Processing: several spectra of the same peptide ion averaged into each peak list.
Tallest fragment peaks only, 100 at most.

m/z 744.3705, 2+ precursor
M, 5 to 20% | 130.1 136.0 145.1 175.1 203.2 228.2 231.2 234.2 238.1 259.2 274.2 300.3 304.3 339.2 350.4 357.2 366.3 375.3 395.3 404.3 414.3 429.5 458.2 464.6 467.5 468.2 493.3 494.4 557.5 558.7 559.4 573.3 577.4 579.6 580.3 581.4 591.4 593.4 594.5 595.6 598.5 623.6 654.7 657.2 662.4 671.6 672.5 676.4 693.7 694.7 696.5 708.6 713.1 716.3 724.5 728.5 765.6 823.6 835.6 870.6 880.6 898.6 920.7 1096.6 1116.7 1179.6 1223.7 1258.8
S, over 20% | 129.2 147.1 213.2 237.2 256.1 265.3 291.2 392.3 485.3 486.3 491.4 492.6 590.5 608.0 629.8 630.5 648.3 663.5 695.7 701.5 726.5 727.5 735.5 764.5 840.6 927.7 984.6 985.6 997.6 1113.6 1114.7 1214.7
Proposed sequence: GSETEGSLHVVTGSK [99%]
Theoretical neutral mass: 1486.7264 Da
Explained intensity: 49%
Cleavages seen: 13 of 14
Peak assignments:
mz,ion
984.6,y(10)
727.5,y(7)
648.3,b(7)
392.3,y(4)
491.4,y(5)
1113.6,y(11)
129.2,y(1)-H2O
608.0,y(12)²⁺
985.6,y(10) 13C
735.5,precursor-H2O²⁺
590.5,y(6)
291.2,y(3)
1214.7,y(12)
256.1,b(3)-H2O
840.6,y(8)
147.1,y(1)
1114.7,y(11) 13C
927.7,y(9)
997.6,b(10)
375.3,b(4)
728.5,y(7) 13C
145.1,b(2)
1096.6,b(11)
357.2,b(4)-H2O
823.6,y(8)-NH3
898.6,b(9)
557.5,y(11)²⁺
672.5,y(13)²⁺
464.6,y(9)²⁺
274.2,b(3)
234.2,y(2)
880.6,b(9)-H2O
591.4,y(6) 13C

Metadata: The sample under study is from Zea mays. Fragmentation by HCD. Expect fragment mass errors of up to 0.5 m/z.